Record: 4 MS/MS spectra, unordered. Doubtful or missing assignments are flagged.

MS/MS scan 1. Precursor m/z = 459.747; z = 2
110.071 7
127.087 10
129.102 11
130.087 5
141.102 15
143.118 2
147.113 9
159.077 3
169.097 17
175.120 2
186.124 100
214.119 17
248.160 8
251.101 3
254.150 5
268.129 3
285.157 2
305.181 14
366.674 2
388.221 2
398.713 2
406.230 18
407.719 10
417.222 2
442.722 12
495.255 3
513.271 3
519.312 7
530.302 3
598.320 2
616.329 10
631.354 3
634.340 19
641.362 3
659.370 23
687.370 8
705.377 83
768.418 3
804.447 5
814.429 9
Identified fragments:
ion	m/z
y1 +K	147.113
y2 +T	248.160
y3 +G	305.181
y4 +T	406.230
y5 +L	519.312
y6 +S(fo)	634.340
y7 +A	705.377
y8 +V	804.447
b2 +NV	214.119
b3 +A	285.157
b5 +S(fo)L	513.271
y1-H2O	129.102
y1-NH3	130.087
y4-H2O	388.221
y6-H2O	616.329
y7-H2O	687.370
b3-NH3	268.129
b5-H2O	495.255
a2	186.124
TG internal	159.077
Possible identities:
1) NVAS(fo)LTGTK: 90%

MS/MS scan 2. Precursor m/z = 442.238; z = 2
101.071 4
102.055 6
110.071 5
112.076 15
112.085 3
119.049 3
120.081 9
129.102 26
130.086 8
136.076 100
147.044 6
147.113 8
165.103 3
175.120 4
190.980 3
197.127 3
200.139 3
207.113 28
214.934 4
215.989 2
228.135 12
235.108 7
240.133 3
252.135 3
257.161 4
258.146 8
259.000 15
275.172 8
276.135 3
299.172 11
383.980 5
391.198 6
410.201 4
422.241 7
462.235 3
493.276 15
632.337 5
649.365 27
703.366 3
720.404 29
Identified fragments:
ion	m/z
y1 +K	147.113
y2 +Q	275.172
y3 +F	422.241
y4 +A	493.276
y5 +K(fo)	649.365
y6 +A	720.404
b2 +YA	235.108
b3 +K(fo)	391.198
b4 +A	462.235
y1-H2O	129.102
y1-NH3	130.086
y2-H2O	257.161
y2-NH3	258.146
y5-NH3	632.337
a2	207.113
AK(fo)-CO internal	200.139
AK(fo) internal	228.135
FQ internal	276.135
AK(fo)A internal	299.172
Imm-Q	101.071
Imm-F	120.081
Imm-Y	136.076
Possible identities:
1) YAK(fo)AFQK: 90%

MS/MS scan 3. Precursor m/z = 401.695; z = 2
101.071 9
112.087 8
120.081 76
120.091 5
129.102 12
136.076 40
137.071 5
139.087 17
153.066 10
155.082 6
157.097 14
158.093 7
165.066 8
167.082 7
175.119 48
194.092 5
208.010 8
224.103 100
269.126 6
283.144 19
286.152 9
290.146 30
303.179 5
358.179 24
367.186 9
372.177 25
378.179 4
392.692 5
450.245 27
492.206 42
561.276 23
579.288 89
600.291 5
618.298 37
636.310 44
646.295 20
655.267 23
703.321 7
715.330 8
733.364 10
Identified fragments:
ion	m/z
y1 +R	175.119
y2 +Q	303.179
y3 +F	450.245
y4 +E	579.288
y4^2	290.146
y5 +G	636.310
y6 +P	733.364
y6^2	367.186
b2 +S(-h2o)P	167.082
b3 +G	224.103
y1-NH3	158.093
y2-NH3	286.152
y4-H2O	561.276
y5-H2O	618.298
y6-H2O^2	358.179
a2	139.087
parent-H2O^2	392.692
PG internal	155.082
Imm-Q	101.071
Imm-R-NH3	112.087
Imm-F	120.081
Possible identities:
1) S(-h2o)PGEFQR: 75%
2) SPGE(-h2o)FQR: 10%
Localization is not certain.

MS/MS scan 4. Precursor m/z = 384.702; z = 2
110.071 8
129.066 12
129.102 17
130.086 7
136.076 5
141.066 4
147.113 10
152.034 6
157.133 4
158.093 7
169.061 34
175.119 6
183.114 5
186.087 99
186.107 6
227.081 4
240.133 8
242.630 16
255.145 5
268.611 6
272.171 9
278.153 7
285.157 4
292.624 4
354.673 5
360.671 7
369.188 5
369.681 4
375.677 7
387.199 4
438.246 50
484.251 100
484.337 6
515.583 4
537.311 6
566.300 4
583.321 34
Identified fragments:
ion	m/z
y1 +R	175.119
y2 +P	272.171
y3 +S(fo)	387.199
y4 +P	484.251
y4^2	242.630
y5 +V	583.321
b2 +GQ	186.087
b3 +V	285.157
y2-NH3	255.145
y3-H2O	369.188
b2-NH3	169.061
a2	158.093
Possible identities:
1) GQVPS(fo)PR: 90%

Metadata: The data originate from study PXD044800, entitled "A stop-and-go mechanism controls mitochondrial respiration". The sample is from Saccharomyces cerevisiae. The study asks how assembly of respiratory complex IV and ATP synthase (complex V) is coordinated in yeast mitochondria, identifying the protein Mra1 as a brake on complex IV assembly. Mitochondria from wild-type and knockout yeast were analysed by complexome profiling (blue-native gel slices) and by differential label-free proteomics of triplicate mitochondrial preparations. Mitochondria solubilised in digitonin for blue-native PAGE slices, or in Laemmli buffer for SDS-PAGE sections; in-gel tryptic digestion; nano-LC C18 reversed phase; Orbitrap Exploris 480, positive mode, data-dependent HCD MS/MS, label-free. Enzyme: trypsin. Instrument used: Orbitrap Exploris 480.